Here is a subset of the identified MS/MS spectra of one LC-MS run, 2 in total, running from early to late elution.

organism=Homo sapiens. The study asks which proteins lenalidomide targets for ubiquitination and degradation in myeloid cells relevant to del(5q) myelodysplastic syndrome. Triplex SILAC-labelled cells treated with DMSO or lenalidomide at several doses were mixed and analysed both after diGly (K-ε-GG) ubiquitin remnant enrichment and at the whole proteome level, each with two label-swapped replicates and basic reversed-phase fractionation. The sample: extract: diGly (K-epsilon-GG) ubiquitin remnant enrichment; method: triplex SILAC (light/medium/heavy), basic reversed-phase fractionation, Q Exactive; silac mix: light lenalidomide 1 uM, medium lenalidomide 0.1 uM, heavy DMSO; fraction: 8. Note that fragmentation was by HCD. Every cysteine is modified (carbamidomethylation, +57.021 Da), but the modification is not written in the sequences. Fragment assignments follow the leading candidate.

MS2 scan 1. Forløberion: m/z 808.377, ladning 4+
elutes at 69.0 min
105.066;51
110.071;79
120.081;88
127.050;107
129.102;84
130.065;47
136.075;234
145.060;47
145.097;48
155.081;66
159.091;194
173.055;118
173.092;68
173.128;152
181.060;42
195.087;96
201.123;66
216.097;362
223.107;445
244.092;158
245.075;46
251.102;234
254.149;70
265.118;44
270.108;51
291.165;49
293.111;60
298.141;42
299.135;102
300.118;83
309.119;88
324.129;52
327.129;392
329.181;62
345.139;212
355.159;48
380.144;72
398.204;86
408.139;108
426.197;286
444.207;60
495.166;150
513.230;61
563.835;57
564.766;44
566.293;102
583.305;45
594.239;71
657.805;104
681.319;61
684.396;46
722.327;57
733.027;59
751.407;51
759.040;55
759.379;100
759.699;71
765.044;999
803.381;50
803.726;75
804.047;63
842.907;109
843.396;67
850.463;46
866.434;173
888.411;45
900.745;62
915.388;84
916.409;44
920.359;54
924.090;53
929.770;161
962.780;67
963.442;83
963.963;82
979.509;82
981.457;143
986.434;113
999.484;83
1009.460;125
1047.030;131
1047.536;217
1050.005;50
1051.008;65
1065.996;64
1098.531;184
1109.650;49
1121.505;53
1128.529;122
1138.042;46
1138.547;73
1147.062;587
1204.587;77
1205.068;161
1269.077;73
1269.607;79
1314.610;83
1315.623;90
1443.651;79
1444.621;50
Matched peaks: 398.204 [y(7) 2+] | 963.963 [y(17) 2+] | 999.484 [y(18) 2+ +A] | 1050.005 [y(19) 2+ +T] | 1098.531 [y(20) 2+ +P] | 1147.062 [y(21) 2+ +P] | 765.044 [y(21) 3+] | 1204.587 [y(22) 2+ +D] | 803.381 [y(22) 3+] | 1269.077 [y(23) 2+ +E] | 900.745 [y(24) 3+ +Y] | 929.770 [y(25) 3+ +S] | 1443.651 [y(26) 2+ +V] | 962.780 [y(26) 3+] | 173.055 [b(2) +GD] | 244.092 [b(3) +A] | 345.139 [b(4) +T] | 444.207 [b(5) +V] | 1138.042 [y(21)-H2O 2+] | 1138.547 [y(21)-NH3 2+] | 327.129 [b(4)-H2O] | 426.197 [b(5)-H2O] | 513.230 [b(6)-H2O] | 920.359 [b(9)-H2O] | 986.434 [b(19)-NH3 2+] | 145.060 [a(2)] | 216.097 [a(3)] | 145.097 [int AT-CO] | 155.081 [int AT-H2O] | 173.092 [int AT] | 173.128 [int TV-CO] | 201.123 [int TV] | 223.107 [int SY-CO] | 245.075 [int ED] | 251.102 [int SY] | 265.118 [int YE-CO] | 293.111 [int YE] | 380.144 [int SYE] | 408.139 [int YED] | 495.166 [int SYED] | 120.081 [Imm-F] | 136.075 [Imm-Y] | 159.091 [Imm-W]
Match: GDATVSYEDPPTAKAAVEWFDGKDFQ[Deamidated]GSKL
Chance of being right: 90%

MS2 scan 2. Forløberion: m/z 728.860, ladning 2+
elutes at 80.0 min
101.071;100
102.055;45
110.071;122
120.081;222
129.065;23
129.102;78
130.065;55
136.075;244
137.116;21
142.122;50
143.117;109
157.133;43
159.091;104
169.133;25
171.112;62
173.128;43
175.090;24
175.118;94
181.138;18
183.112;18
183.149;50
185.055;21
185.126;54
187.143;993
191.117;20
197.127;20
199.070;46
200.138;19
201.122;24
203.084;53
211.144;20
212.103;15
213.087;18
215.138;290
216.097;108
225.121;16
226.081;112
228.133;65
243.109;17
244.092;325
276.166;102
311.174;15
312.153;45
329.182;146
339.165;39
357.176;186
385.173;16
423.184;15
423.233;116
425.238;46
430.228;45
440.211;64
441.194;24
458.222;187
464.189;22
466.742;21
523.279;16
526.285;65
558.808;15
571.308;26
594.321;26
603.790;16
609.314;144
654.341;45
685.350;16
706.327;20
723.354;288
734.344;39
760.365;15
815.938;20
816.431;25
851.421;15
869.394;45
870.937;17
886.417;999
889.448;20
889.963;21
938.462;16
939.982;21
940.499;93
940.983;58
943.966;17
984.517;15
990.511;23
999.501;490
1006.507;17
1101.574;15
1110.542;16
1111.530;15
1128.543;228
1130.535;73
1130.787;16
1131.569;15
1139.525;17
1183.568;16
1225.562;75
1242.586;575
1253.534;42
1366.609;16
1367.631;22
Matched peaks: 175.118 [y(1) +R] | 276.166 [y(2) +T] | 423.233 [y(3) +F] | 609.314 [y(4) +W] | 723.354 [y(5) +N] | 886.417 [y(6) +Y] | 999.501 [y(7) +I] | 1128.543 [y(8) +E] | 1242.586 [y(9) +N] | 215.138 [b(2) +TL] | 329.182 [b(3) +N] | 458.222 [b(4) +E] | 571.308 [b(5) +I] | 706.327 [y(5)-NH3] | 869.394 [y(6)-NH3] | 1110.542 [y(8)-H2O] | 1225.562 [y(9)-NH3] | 197.127 [b(2)-H2O] | 311.174 [b(3)-H2O] | 312.153 [b(3)-NH3] | 440.211 [b(4)-H2O] | 441.194 [b(4)-NH3] | 187.143 [a(2)] | 430.228 [a(4)] | 200.138 [int LN-CO] | 216.097 [int NE-CO] | 226.081 [int NE-H2O] | 228.133 [int LN] | 244.092 [int NE] | 339.165 [int LNE-H2O] | 357.176 [int LNE] | 464.189 [int YNW] | 102.055 [Imm-E] | 120.081 [Imm-F] | 136.075 [Imm-Y] | 159.091 [Imm-W]
Match: TLNEIYNWFTR
Chance of being right: 90%